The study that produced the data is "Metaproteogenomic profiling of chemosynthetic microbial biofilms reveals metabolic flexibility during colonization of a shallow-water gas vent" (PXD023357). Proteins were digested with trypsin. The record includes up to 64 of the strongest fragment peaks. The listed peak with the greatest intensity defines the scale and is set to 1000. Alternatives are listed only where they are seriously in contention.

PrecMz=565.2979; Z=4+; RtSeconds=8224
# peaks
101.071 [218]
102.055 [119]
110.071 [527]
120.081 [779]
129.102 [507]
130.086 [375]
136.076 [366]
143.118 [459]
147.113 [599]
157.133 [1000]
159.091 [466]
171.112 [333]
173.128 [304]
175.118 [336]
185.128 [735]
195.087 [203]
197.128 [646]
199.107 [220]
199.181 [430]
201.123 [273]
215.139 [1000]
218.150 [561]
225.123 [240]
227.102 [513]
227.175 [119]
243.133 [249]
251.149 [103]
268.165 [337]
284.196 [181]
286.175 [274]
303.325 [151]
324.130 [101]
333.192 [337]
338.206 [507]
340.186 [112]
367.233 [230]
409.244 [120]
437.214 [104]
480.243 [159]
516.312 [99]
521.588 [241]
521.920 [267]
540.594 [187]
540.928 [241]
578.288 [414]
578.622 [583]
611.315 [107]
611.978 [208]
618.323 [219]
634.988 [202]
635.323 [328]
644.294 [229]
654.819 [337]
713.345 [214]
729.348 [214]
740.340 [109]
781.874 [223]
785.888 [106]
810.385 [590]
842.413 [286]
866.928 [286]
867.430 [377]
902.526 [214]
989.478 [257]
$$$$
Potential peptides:
1. ELLAVLGHELGHFSHGDIWK | 0.99
Modifications: none
Elemental formula: C105H156N28O28
Calculated mass: 2257.1644 Da
Error: -0.8 ppm
Share of listed intensity explained: 70%
Bonds covered: 12 of 19
Measured neutral mass: 2257.162 Da
What each peak is: {"147.113": "y1", "333.192": "y2", "618.323": "y5", "842.413": "y7", "989.478": "y8", "713.345": "y12^2+", "781.874": "y13^2+", "521.588": "y13^3+", "810.385": "y14^2+", "540.594": "y14^3+", "866.928": "y15^2+", "578.288": "y15^3+", "611.315": "y16^3+", "634.988": "y17^3+", "243.133": "b2", "129.102": "y1-18", "130.086": "y1-17", "225.123": "b2-18", "338.206": "b3-18", "409.244": "b4-18", "102.055": "a1", "215.139": "a2", "143.118": "int. AV-28", "157.133": "int. LA-28", "171.112": "int. AV", "185.128": "int. LA", "195.087": "int. GH", "199.181": "int. LL-28", "227.175": "int. LL", "284.196": "int. LAV", "324.130": "int. GHE", "437.214": "int. LGHE", "110.071": "H immonium", "120.081": "F immonium", "159.091": "W immonium", "521.920": "y13^3+ M+1", "540.928": "y14^3+ M+1", "578.622": "y15^3+ M+1", "635.323": "y17^3+ M+1", "867.430": "y15^2+ M+1"}